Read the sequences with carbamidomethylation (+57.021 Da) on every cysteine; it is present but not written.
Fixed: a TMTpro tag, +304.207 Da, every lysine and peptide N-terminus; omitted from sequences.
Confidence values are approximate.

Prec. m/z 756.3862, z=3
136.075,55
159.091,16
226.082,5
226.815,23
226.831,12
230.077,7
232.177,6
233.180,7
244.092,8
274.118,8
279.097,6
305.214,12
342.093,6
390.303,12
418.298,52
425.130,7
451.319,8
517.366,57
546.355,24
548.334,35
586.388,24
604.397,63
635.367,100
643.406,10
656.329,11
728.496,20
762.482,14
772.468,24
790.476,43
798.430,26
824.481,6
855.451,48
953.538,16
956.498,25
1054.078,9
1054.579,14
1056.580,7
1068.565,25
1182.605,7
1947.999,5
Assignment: LVSWYDNETGYSN[Ammonia-loss]K
Chance of being right: 75%
Next best: none close
Neutral mass: 2266.137 Da
Peak labels:
* 451.319 = y1
* 548.334 = y2
* 635.367 = y3
* 798.430 = y4
* 855.451 = y5
* 956.498 = y6
* 418.298 = b1
* 517.366 = b2
* 604.397 = b3
* 790.476 = b4
* 953.538 = b5
* 1068.565 = b6
* 1182.605 = b7
* 586.388 = b3-18
* 772.468 = b4-18
* 390.303 = a1
* 762.482 = a4
* 226.082 = int NE-18
* 230.077 = int DN
* 244.092 = int NE
* 274.118 = int SW
* 279.097 = int YD
* 136.075 = imm(Y)
* 159.091 = imm(W)
* 305.214 = cleaved tag

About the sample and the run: Enzyme used for proteolysis: trypsin. Tandem mass spectra were obtained on Orbitrap Fusion Lumos.